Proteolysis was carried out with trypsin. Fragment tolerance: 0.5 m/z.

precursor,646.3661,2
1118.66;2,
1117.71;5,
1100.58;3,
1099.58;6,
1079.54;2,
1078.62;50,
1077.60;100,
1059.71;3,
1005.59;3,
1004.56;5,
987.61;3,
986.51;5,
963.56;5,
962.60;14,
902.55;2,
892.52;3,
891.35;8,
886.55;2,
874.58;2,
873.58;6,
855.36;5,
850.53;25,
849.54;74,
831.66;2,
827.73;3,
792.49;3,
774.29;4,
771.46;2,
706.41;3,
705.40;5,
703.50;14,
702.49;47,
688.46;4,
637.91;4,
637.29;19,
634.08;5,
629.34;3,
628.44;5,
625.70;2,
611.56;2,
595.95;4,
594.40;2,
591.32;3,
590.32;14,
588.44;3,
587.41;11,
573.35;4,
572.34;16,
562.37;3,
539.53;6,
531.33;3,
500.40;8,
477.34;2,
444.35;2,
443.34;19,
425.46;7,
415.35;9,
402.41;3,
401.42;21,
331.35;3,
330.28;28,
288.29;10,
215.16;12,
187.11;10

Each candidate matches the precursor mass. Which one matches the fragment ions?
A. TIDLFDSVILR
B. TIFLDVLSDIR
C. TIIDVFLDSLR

Answer: A (TIDLFDSVILR).

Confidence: 0.99
Peaks accounted for: a(2) 187.11, b(2) 215.16, y(2) 288.29, b(3) 330.28, y(3) 401.42, y(3) iso1 402.41, a(4) 415.35, b(4) 443.34, b(4) iso1 444.35, y(4) 500.40, a(5) 562.37, b(5)-H2O 572.34, b(5)-H2O iso1 573.35, y(5) 587.41, y(5) iso1 588.44, b(5) 590.32, b(5) iso1 591.32, y(10)(2+) 595.95, parent-H2O(2+) 637.29, y(6) 702.49, y(6) iso1 703.50, b(6) 705.40, b(6) iso1 706.41, b(7) 792.49, y(7) 849.54, y(7) iso1 850.53, b(8) 891.35, b(8) iso1 892.52, y(8) 962.60, y(8) iso1 963.56, b(9)-H2O 986.51, b(9)-H2O iso1 987.61, b(9) 1004.56, b(9) iso1 1005.59, y(9)-H2O 1059.71, y(9) 1077.60, y(9) iso1 1078.62, b(10)-H2O 1099.58, b(10)-H2O iso1 1100.58, b(10) 1117.71, b(10) iso1 1118.66